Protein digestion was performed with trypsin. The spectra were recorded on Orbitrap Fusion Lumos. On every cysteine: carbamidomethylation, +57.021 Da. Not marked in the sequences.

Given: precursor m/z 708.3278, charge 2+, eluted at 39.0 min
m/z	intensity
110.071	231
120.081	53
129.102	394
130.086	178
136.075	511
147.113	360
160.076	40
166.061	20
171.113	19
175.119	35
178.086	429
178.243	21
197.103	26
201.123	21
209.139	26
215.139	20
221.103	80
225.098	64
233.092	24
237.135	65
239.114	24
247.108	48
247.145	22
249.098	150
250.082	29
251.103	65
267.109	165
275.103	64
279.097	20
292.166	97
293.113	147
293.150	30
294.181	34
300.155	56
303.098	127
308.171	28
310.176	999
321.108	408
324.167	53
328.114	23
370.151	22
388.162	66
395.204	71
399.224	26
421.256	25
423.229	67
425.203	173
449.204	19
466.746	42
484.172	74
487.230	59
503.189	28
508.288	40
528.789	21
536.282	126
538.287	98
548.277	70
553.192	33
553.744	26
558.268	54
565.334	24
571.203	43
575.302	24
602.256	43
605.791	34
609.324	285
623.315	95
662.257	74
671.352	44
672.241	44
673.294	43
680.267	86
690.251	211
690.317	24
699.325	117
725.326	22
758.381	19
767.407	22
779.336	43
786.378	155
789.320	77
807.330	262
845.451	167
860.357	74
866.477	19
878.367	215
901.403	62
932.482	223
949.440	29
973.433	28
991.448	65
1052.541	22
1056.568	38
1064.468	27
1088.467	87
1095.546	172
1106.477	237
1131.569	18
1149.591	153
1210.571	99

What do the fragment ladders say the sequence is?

The precursor at m/z 708.3278, charge 2+, has a neutral mass of 1414.641 Da.

y series, C-terminal end first, starting from the mass of water plus a proton (19.018):
y1 147.113: +128.095 = K
y2 310.176: +163.063 = Y
y3 425.203: +115.027 = D
y4 538.287: +113.084 = L/I
y5 609.324: +71.037 = A
y7 845.451: +236.127 = a gap that may be H + V (this step gives no order)
y8 932.482: +87.031 = S
y9 1095.546: +163.064 = Y
y10 1210.571: +115.025 = D
Beyond the last y ion, up to the whole peptide (MH+): 205.08 = Y with the terminal +42.01

b series (read from the N-terminus; start 1.007, a proton):
b(n) 321.108: +320.101 = a gap that this step does not resolve
b(n) 484.172: +163.064 = Y
b(n) 571.203: +87.031 = S
b(n) 807.330: +236.127 = a gap that may be H + V (this step gives no order)
b(n) 878.367: +71.037 = A
b(n) 991.448: +113.081 = L/I
b(n) 1106.477: +115.029 = D
Whole peptide (MH+, less water) minus the last b ion: 291.16 = a gap that may be K + Y (this step gives no order)

That gives [Acetyl]-YDYS<gap 236.127>ALDYK; these steps do not settle the rest. Read L as L or I.

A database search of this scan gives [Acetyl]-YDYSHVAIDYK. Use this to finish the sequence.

236.127 = HV (calculated 236.127)
Total: 1414.640 Da calculated, 1414.641 Da from the precursor.

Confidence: 90%
Identified fragments:
y2	310.176
immonium Y	136.075
a1	178.086
b2	321.108
y1-H2O	129.102
y1	147.113
y5	609.324
b6	807.330
b9	1106.477
immonium H	110.071
y8	932.482
b7	878.367
b5-H2O	690.251
y1-NH3	130.086
y3	425.203
y9	1095.546
y7	845.451
a2	293.113
b2-H2O	303.098
prec-H2O++	699.325
y10	1210.571
y4	538.287
y2-H2O	292.166
b9-H2O	1088.467
b6-H2O	789.320
b3	484.172
b7-H2O	860.357
int. SHVA	395.204
y9++	548.277
y7++	423.229
int. YSH	388.162
b8	991.448
int. HV	237.135
int. YS	251.103
int. SH	225.098
int. YSHV	487.230
int. AID	300.155
int. SHV	324.167
b4	571.203
a6	779.336
y8++	466.746
y10++	605.791
b4-H2O	553.192
y2-NH3	293.150
b8-H2O	973.433
int. HVA	308.171
int. DYSH	503.189
int. VAID	399.224
int. SH-CO	197.103
b9++	553.744
int. HV-CO	209.139
int. HVAI	421.256
int. YS-H2O	233.092
int. YSH-H2O	370.151
int. DY	279.097
int. VA	171.113